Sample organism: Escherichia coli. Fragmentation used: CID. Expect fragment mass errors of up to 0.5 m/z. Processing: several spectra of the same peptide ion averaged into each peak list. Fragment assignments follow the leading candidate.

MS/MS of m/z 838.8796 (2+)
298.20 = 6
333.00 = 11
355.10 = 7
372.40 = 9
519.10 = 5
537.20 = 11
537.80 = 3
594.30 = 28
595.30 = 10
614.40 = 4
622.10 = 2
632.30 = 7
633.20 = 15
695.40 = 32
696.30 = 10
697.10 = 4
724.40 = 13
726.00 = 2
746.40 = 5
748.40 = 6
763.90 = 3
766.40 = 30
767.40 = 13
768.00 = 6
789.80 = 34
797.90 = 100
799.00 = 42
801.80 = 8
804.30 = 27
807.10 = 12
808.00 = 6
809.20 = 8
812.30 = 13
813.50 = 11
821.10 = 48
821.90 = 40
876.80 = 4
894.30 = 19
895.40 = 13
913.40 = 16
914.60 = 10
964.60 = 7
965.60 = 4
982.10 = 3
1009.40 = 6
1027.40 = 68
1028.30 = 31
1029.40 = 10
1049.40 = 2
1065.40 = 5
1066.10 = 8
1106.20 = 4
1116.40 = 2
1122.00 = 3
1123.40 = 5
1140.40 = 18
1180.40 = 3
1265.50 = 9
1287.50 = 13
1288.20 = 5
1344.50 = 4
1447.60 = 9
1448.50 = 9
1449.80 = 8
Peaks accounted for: y3 333.00 | y6 594.30 | y7 695.40 | y8 766.40 | y9 913.40 | y10 1027.40 | y12 1287.50 | y13 1447.60 | y13 2+ 724.40 | b12 1344.50 | y8-H2O 748.40 | y10-H2O 1009.40 | b4-H2O 519.10 | b5-H2O 632.30 | b5-NH3 633.20 | b6-H2O 746.40 | b7-NH3 894.30 | b9-H2O 1065.40 | b11-NH3 1180.40 | a5 622.10 | b4 or y5 537.20 | y11 or b10 1140.40 | y6 iso1 595.30 | y7 iso1 696.30 | y8 iso1 767.40 | b7-NH3 iso1 895.40 | y9 iso1 914.60 | y10 iso1 1028.30 | y13 iso1 1448.50
Best hit: QTC[+57.0215]FINM[+15.9949]ATGGFGTR [0.99]
Chemical formula: C70H109N21O23S2
Calculated monoisotopic mass: 1675.7447 Da
Intensity explained: 47%
Protein: Lipid kinase YegS (yegS, P76407)
Taxon: Escherichia coli
Order taken from the database: Q1-T2, F4-I5, G10-F12, G13-R15